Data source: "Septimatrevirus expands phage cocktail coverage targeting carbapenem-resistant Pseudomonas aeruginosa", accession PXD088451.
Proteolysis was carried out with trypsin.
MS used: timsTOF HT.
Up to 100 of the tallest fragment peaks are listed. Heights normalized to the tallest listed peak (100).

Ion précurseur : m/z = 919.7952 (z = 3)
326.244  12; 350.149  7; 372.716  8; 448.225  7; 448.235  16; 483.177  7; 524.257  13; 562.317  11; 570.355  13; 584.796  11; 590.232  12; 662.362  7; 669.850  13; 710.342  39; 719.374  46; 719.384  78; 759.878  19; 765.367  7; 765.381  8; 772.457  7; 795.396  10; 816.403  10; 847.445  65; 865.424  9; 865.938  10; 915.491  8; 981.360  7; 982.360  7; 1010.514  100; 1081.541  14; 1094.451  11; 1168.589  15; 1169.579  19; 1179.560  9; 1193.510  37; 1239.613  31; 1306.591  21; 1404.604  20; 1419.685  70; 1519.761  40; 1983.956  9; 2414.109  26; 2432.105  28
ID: LLVPFDNDYDNIVASAYQGTLMAAR, confident
PTMs: none
Chemical formula: C123H189N31O39S
Share of listed intensity explained: 57%
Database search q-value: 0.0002
Neutral mass: 2756.364 Da
Residues the ladder does not order: L1-V3, P4-F5, D6-N11, T20-L21, M22-R25
Peak annotations: 448.235 (y4); 662.362 (y6); 719.384 (y7); 847.445 (y8); 1010.514 (y9); 1081.541 (y10); 1168.589 (y11); 584.796 (y11²⁺); 1239.613 (y12); 669.850 (y13²⁺); 2432.105 (y22); 326.244 (b3); 570.355 (b5); 1306.591 (b11); 1419.685 (b12); 2414.109 (y22-H2O)